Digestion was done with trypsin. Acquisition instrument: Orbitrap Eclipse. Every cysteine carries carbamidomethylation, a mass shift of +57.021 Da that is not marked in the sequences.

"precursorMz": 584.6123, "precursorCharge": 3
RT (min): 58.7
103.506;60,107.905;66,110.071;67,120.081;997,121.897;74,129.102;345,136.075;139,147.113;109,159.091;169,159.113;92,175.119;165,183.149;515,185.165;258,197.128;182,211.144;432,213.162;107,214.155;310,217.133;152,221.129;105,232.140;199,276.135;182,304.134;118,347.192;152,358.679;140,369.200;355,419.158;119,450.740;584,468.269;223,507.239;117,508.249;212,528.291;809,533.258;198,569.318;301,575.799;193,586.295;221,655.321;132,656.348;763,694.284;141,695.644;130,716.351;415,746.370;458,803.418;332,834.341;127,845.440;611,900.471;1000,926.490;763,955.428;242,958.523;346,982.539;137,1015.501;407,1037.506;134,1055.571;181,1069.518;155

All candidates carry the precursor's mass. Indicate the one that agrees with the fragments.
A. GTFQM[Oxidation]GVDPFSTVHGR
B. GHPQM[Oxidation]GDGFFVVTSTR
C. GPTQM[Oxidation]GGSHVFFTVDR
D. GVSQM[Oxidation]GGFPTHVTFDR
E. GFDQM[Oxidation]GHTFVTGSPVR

A, sequence GTFQM[Oxidation]GVDPFSTVHGR. A count of matched b and y ions gives 12 for A, 1 for B, 1 for C, 1 for D and 1 for E.

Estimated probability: 0.99
Ions assigned:
ion	m/z
Imm-H	110.071
Imm-F	120.081
y1	175.119
y2	232.140
internal-M[Oxidation]GV	304.134
y3	369.200
internal-M[Oxidation]GVD	419.158
y8++	450.740
y4	468.269
y9++	508.249
y5	569.318
y11++	586.295
y6	656.348
y7	803.418
b8-H2O	834.341
y8	900.471
y9	1015.501